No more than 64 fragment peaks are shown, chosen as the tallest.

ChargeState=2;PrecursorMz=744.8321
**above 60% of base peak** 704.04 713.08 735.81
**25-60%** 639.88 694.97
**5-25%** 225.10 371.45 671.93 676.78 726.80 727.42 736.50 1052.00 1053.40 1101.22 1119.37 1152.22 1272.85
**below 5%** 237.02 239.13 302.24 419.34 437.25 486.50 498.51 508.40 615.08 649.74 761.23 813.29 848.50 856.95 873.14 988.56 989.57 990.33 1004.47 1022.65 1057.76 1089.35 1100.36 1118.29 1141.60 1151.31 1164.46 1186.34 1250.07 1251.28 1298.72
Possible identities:
1. HTVVGM[+15.9949]SQM[+15.9949]DSHK, probability 0.99
Modifications: oxidation on M6 and oxidation on M9
Formula: C59H97N19O22S2
Calculated mass: 1487.6497 Da
Precursor mass error: -0.0 ppm
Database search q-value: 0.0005
Observed mass: 1487.650 Da
Residues the ladder does not order: S7-M9, S11-H12
Peak annotations:
735.81 prec-H2O++
671.93 b12++
676.78 y12++
371.45 y3
486.50 y4
239.13 b2
498.51 y8++
1100.36 b10-H2O
848.50 y7
437.25 b4
419.34 b4-H2O

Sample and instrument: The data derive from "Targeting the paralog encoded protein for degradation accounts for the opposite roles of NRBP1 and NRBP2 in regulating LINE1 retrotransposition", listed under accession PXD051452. The sample is from Homo sapiens. Conditions of this sample: strain: MCF-7; material: cells; extract: immunoprecipitate, in-gel trypsin digest. Digestion of the proteins employed trypsin. MS2 resolution: low (0.5 m/z tolerance).